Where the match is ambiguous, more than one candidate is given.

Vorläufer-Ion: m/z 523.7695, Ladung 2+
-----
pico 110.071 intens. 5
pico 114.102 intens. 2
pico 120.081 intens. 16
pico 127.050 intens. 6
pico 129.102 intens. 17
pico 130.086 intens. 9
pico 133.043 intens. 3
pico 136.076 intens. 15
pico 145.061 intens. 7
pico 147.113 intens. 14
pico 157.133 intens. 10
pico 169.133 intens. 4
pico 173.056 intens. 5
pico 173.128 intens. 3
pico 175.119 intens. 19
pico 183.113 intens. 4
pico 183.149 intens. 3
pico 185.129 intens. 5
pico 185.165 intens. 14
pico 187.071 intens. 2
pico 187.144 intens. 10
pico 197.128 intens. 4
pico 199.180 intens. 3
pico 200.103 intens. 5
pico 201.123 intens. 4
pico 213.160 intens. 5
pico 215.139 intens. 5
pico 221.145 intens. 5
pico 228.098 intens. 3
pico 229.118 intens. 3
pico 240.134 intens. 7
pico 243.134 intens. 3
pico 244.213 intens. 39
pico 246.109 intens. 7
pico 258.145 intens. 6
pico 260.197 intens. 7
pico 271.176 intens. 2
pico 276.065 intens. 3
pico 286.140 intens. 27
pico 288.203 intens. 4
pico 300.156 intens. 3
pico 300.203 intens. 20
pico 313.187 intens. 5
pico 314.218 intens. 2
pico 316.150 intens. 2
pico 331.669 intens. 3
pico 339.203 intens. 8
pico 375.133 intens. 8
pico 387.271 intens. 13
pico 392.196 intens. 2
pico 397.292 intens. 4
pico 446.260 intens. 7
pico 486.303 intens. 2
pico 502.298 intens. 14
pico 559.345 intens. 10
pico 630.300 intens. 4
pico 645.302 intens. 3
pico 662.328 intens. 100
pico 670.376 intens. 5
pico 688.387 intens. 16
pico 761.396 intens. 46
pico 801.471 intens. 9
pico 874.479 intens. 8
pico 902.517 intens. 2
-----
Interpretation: GDLVC[+57.0215]DVIR
Confidence: 99%
Elemental formula: C43H75N13O15S
Theoretical neutral mass: 1045.5226 Da
Intensity explained: 49%
Backbone bonds with an ion: 7 of 8
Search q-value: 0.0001
Neutral mass: 1045.524 Da
Assignments:
* 662.328 = y5
* 761.396 = y6
* 286.140 = b3
* 175.119 = y1
* 185.165 = int(LV-CO)
* 502.298 = y4
* 387.271 = y3
* 874.479 = y7
* 375.133 = int(VC[+57.0215]D)
* 145.061 = a2
* 258.145 = a3
* 173.056 = b2
* 213.160 = int(LV)
* 201.123 = int(DL-CO)
* 288.203 = y2
* 331.669 = y5^2+
* 133.043 = imm. C(cam)
* 276.065 = int(C[+57.0215]D)
* 645.302 = y5-NH3
* 229.118 = int(DL)
* 271.176 = y2-NH3

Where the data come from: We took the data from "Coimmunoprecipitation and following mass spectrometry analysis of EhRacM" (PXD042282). The sample was prepared from Entamoeba histolytica HM-1:IMSS. Conditions of this sample: strain: HM-1:IMSS; material: trophozoites; genotype: empty vector (pEhEx-HA mock); treatment: DSP crosslinking; medium: BIS medium; extract: anti-HA co-immunoprecipitation eluate. Peptides were produced with trypsin as the protease. The mass spectrometer used for acquisition was Orbitrap Fusion Lumos.